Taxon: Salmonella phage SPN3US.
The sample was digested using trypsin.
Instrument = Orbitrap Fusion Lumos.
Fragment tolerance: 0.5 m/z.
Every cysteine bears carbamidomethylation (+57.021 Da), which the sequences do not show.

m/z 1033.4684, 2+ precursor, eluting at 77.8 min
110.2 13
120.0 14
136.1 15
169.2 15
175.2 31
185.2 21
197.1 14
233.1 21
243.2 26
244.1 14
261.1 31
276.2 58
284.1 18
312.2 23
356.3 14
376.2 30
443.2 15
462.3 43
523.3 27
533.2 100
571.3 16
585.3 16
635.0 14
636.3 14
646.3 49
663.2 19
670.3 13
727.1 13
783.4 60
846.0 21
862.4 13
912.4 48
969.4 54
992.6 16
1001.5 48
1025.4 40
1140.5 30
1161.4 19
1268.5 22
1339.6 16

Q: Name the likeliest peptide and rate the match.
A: M(ox)LDM(ox)GFAQDIEHIAGETR
Match confidence: near certain

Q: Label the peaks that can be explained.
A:
mz,ion
175.2,y1 +R
276.2,y2 +T
462.3,y4 +GE
533.2,y5 +A
646.3,y6 +I
783.4,y7 +H
912.4,y8 +E
1025.4,y9 +I
1140.5,y10 +D
571.3,y10^2
1268.5,y11 +Q
635.0,y11^2
1339.6,y12 +A
670.3,y12^2
846.0,y15^2 +M(ox)GF
261.1,b2 +M(ox)L
376.2,b3 +D
523.3,b4 +M(ox)
727.1,b6 +GF
243.2,b2-18
233.1,a2
110.2,imm. H

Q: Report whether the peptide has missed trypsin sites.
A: No.

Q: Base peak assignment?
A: The m/z 533.2 peak is y5, meaning the last 5 residues (AGETR), charge 1+.

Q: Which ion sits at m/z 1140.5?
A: m/z 1140.5 = y10; the last 10 residues (DIEHIAGETR), charge 1+.

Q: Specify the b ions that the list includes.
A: b2, b3, b4 and b6.